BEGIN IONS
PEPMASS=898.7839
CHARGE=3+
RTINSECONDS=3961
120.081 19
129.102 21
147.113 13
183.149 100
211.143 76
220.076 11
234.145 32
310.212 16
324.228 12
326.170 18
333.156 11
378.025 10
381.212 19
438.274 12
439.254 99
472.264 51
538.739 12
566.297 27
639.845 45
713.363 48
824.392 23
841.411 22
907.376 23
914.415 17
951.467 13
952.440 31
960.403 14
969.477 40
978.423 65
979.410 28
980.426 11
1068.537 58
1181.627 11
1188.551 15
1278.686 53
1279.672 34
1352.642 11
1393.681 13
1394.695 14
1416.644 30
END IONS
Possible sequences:
- AKGEDTM(+15.99)SAAPLLDPIVQQFGQFSK - firm
Mods: oxidation on M7; Calculated mass: 2693.3371 Da; Bonds covered: 13 of 24; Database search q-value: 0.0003; Species: Mus musculus
Peak labels: 120.081 is b(3)-H2O++, 129.102 is y(1)-H2O, 147.113 is y(1), 183.149 is internal PL-CO, 211.143 is internal PL, 234.145 is y(2), 310.212 is internal PIV, 324.228 is internal PLL, 326.170 is internal LDP, 333.156 is internal QFG, 381.212 is y(3), 439.254 is internal PLLD, 566.297 is y(5), 639.845 is y(11)++, 713.363 is y(6), 824.392 is y(7)-NH3, 841.411 is y(7), 907.376 is b(9), 914.415 is b(10)-CH4SO, 951.467 is y(8)-H2O, 952.440 is y(8)-NH3, 960.403 is b(10)-H2O, 969.477 is y(8), 978.423 is b(10), 1068.537 is y(9), 1181.627 is y(10), 1188.551 is b(12), 1278.686 is y(11), 1416.644 is b(14)

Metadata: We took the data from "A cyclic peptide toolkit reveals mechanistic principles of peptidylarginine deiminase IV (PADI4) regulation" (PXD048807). The specimen is from Mus musculus. The sample: strain: E14 mouse embryonic stem cells; material: cell lysate; genotype: stable expression of human PADI4; extract: cyclic peptide pull-down. Proteins were digested with trypsin. Acquisition: HCD on Q Exactive.